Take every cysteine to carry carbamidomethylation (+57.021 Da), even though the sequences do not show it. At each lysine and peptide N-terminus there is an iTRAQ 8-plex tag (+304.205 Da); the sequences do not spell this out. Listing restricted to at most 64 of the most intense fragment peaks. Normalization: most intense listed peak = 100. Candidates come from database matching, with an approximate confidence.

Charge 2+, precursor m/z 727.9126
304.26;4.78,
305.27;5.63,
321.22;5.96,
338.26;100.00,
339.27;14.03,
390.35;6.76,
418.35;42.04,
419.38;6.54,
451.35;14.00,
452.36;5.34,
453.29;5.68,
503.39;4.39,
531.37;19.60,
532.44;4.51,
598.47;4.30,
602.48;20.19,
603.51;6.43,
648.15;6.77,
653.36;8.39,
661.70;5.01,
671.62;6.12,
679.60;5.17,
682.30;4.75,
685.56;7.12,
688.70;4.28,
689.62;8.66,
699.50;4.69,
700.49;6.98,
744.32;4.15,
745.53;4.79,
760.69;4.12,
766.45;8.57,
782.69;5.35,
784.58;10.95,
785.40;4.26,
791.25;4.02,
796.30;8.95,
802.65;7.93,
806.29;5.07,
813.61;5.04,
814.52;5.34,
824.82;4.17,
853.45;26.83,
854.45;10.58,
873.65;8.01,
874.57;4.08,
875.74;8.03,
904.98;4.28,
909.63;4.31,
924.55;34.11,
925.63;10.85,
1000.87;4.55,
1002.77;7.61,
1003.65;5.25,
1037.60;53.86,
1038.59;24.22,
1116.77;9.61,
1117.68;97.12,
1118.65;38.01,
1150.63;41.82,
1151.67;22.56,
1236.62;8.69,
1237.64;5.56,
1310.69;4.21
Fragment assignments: 338.26 -> y2 | 1117.68 -> b8 | 1037.60 -> y9 | 418.35 -> b1 | 1118.65 -> b8 iso1 | 924.55 -> y8 | 853.45 -> y7 | 1038.59 -> y9 iso1 | 602.48 -> b3 | 531.37 -> b2 | 784.58 -> b5-H2O | 925.63 -> y8 iso1 | 854.45 -> y7 iso1 | 689.62 -> b4 | 766.45 -> y6 | 653.36 -> y5 | 873.65 -> b6 | 802.65 -> b5 | 1002.77 -> b7 | 390.35 -> a1 | 419.38 -> b1 iso1 | 603.51 -> b3 iso1 | 671.62 -> b4-H2O | 321.22 -> y2-NH3 | 453.29 -> y3 | 1003.65 -> b7 iso1 | 532.44 -> b2 iso1 | 503.39 -> a2 | 785.40 -> b5-H2O iso1 | 874.57 -> b6 iso1
Best match: LLASIAEDYR - secure, 99%
Backbone bonds with an ion: 8 of 9
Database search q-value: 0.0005
Precursor neutral mass: 1453.811 Da

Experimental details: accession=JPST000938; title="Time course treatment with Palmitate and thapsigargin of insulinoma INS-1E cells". Biological source: Rattus rattus. Sample conditions: material: INS-1E insulinoma cells; strain: INS-1E. The enzyme used for digestion was trypsin. Precursors were fragmented using CID; instrument: LTQ Orbitrap Velos. Fragment m/z values are accurate only to about 0.5.